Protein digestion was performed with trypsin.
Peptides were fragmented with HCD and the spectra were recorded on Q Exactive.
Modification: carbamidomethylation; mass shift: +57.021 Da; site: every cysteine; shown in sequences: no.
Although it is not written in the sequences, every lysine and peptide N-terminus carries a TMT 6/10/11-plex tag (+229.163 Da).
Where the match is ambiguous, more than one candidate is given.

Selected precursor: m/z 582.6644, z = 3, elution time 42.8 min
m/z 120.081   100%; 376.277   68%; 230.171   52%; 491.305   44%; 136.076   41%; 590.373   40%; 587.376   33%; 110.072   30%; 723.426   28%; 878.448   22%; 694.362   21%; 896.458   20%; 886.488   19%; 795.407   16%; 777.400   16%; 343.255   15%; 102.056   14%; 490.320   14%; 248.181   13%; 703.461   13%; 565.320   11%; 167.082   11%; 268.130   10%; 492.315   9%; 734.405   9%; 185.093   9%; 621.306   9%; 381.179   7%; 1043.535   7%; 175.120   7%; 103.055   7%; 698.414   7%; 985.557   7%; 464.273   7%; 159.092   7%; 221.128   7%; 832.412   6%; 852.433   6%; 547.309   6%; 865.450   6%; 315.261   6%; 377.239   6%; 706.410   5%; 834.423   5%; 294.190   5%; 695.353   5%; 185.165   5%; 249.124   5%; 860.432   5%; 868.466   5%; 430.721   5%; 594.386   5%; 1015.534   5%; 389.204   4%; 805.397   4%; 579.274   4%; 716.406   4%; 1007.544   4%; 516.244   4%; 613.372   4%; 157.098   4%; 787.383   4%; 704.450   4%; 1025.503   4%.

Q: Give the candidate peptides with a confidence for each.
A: FSTETTFLVDK
Probability: 99%
Other possibilities: none

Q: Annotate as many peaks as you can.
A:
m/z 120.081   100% immonium F; 376.277   68% y1; 230.171   52% intact tag; 491.305   44% y2; 136.076   41% unassigned; 590.373   40% y3; 587.376   33% unassigned; 110.072   30% unassigned; 723.426   28% unassigned; 878.448   22% b6-H2O; 694.362   21% b4; 896.458   20% b6; 886.488   19% unassigned; 795.407   16% b5; 777.400   16% b5-H2O; 343.255   15% unassigned; 102.056   14% immonium E; 490.320   14% unassigned; 248.181   13% unassigned; 703.461   13% y4; 565.320   11% b3; 167.082   11% unassigned; 268.130   10% unassigned; 492.315   9% unassigned; 734.405   9% unassigned; 185.093   9% unassigned; 621.306   9% unassigned; 381.179   7% unassigned; 1043.535   7% b7; 175.120   7% unassigned; 103.055   7% unassigned; 698.414   7% unassigned; 985.557   7% unassigned; 464.273   7% b2; 159.092   7% unassigned; 221.128   7% int(TF-CO); 832.412   6% unassigned; 852.433   6% unassigned; 547.309   6% b3-H2O; 865.450   6% unassigned; 315.261   6% unassigned; 377.239   6% b1; 706.410   5% unassigned; 834.423   5% unassigned; 294.190   5% unassigned; 695.353   5% unassigned; 185.165   5% unassigned; 249.124   5% int(TF); 860.432   5% unassigned; 868.466   5% a6; 430.721   5% unassigned; 594.386   5% unassigned; 1015.534   5% a7; 389.204   4% unassigned; 805.397   4% unassigned; 579.274   4% unassigned; 716.406   4% unassigned; 1007.544   4% unassigned; 516.244   4% unassigned; 613.372   4% unassigned; 157.098   4% unassigned; 787.383   4% unassigned; 704.450   4% unassigned; 1025.503   4% unassigned.

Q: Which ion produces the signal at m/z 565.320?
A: m/z 565.320 is identified as b3, representing the first 3 residues (FST), charge 1+.